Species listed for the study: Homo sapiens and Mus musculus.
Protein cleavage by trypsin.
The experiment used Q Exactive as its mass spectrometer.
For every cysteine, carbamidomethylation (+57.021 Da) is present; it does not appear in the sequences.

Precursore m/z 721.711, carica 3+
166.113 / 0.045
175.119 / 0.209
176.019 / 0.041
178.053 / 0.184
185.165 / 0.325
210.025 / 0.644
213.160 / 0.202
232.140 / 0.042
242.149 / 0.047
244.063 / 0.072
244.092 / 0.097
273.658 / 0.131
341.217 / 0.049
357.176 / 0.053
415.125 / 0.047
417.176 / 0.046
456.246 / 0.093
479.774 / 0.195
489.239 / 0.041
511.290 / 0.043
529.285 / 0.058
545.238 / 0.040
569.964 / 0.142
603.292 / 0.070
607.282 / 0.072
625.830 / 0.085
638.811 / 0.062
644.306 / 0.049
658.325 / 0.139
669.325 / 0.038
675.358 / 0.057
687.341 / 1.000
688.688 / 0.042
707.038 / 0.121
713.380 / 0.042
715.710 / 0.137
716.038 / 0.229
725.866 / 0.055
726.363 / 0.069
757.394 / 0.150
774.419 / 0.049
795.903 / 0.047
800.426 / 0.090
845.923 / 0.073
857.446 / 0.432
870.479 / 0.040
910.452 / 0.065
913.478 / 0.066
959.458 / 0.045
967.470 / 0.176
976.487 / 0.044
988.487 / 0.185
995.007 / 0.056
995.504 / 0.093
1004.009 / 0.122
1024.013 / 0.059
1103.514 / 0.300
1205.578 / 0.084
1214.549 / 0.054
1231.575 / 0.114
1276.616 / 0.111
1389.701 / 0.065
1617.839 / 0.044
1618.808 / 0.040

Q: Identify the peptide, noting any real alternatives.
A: VLNETRAQ[Deamidated]YEALVETNRR - probable

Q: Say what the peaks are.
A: 166.113 is y2^2; 175.119 is y1; 185.165 is a2; 213.160 is b2; 244.092 is int NE; 273.658 is y4^2; 357.176 is int LNE; 456.246 is b4; 479.774 is y8^2; 529.285 is y4-NH3; 603.292 is b10^2; 625.830 is y10^2; 638.811 is b11^2; 658.325 is y5-NH3; 675.358 is y5; 688.688 is y17^3; 715.710 is prec-H2O^3; 716.038 is prec-NH3^3; 725.866 is y12^2; 726.363 is y12^2 M+1; 757.394 is y6-NH3; 774.419 is y6; 845.923 is y14-NH3^2; 870.479 is y7-NH3; 910.452 is y15-NH3^2; 913.478 is b8; 967.470 is y16-NH3^2; 995.007 is b17^2; 995.504 is b17^2 M+1; 1024.013 is y17-NH3^2; 1205.578 is b10; 1276.616 is b11; 1389.701 is b12